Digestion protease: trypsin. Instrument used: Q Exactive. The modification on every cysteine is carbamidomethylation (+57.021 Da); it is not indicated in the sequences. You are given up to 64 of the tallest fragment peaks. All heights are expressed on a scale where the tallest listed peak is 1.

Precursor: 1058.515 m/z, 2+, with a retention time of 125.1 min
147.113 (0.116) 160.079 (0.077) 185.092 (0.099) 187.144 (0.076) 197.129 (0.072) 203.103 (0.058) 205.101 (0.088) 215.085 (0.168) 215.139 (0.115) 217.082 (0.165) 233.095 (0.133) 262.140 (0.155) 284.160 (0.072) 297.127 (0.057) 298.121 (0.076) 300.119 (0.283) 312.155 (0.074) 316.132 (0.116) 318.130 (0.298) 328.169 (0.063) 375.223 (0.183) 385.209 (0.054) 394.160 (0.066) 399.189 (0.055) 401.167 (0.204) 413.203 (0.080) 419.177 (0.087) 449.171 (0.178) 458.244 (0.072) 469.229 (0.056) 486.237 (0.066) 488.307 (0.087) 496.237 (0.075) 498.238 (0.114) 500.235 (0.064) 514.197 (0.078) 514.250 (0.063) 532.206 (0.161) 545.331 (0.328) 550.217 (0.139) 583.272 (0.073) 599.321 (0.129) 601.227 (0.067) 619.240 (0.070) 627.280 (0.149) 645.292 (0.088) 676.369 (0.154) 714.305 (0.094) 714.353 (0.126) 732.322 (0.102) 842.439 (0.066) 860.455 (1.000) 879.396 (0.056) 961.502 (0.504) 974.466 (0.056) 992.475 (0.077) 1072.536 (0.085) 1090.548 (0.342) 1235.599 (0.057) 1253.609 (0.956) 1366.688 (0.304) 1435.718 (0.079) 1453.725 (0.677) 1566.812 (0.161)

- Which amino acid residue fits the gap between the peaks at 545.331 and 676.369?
  Subtraction gives 131.038, which matches the residue mass of methionine (M) (131.040).

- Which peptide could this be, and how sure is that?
  MTTDTLSIYETPSMGLLDK
Posterior probability: 0.99

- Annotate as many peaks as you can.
  147.113 → y1
185.092 → int. PS
187.144 → int. TL-CO
197.129 → int. TL-H2O
203.103 → int. TT
205.101 → a2
215.085 → b2-H2O
215.139 → int. TL
217.082 → int. TD
233.095 → b2
262.140 → y2
300.119 → int. TTD-H2O
316.132 → b3-H2O
318.130 → int. TTD
375.223 → y3
394.160 → int. YET
419.177 → int. TTDT
449.171 → b4
486.237 → int. PSMGL
488.307 → y4
532.206 → b5-H2O
545.331 → y5
550.217 → b5
599.321 → int. PSMGLL
645.292 → b6-H2O
676.369 → y6
732.322 → b7-H2O
842.439 → y8-H2O
860.455 → y8
961.502 → y9
1072.536 → y10-H2O
1090.548 → y10
1235.599 → y11-H2O
1253.609 → y11
1366.688 → y12
1435.718 → y13-H2O
1453.725 → y13
1566.812 → y14